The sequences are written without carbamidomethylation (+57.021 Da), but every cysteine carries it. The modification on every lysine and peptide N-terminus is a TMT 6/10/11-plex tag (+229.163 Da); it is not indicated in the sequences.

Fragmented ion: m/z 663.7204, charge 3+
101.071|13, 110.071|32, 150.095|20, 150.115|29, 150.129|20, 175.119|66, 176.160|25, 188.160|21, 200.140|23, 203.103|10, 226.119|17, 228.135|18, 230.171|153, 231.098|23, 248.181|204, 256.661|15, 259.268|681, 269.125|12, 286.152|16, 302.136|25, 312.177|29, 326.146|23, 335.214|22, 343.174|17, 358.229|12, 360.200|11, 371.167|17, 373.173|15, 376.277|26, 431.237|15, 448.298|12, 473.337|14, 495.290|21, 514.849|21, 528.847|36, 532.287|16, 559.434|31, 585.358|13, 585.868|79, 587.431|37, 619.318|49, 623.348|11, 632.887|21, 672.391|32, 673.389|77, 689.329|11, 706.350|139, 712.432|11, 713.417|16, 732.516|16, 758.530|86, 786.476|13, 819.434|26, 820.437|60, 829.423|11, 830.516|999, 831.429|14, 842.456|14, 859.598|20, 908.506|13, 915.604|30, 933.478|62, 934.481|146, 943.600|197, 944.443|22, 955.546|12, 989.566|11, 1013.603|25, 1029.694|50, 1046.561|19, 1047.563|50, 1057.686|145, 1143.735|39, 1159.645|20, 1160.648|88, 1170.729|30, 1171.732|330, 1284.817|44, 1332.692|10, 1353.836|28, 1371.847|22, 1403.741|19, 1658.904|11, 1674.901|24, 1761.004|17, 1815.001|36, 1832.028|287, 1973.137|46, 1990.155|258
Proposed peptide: KAGDIINISSTAGQR (prob. 0.99)
Molecular formula: C79[13C]8H151N23[15N]2O27; Calculated mass: 1988.1420 Da; Explained intensity: 37%; Bond coverage: 11 of 14; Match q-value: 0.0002; From protein: Uncharacterized oxidoreductase YoxD (yoxD, P14802); Protein positions: 133-147; Species: Bacillus subtilis; Order taken from the database: A2-D4, G13-Q14
Fragment annotation: 101.071 imm Q; 175.119 y1; 230.171 cleaved tag; 286.152 y2-NH3; 343.174 y3-NH3; 360.200 y3; 431.237 y4; 528.847 b6++; 532.287 y5; 559.434 a1; 585.868 b7++; 587.431 b1; 619.318 y6; 689.329 y7-NH3; 706.350 y7; 819.434 y8; 830.516 b4; 915.604 a5; 933.478 y9; 943.600 b5; 1046.561 y10; 1159.645 y11; 1170.729 b7

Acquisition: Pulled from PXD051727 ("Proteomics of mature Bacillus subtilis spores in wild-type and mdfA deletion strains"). Sample species: Bacillus subtilis PY79. The sample was digested using trypsin. Instrument used: Orbitrap Fusion.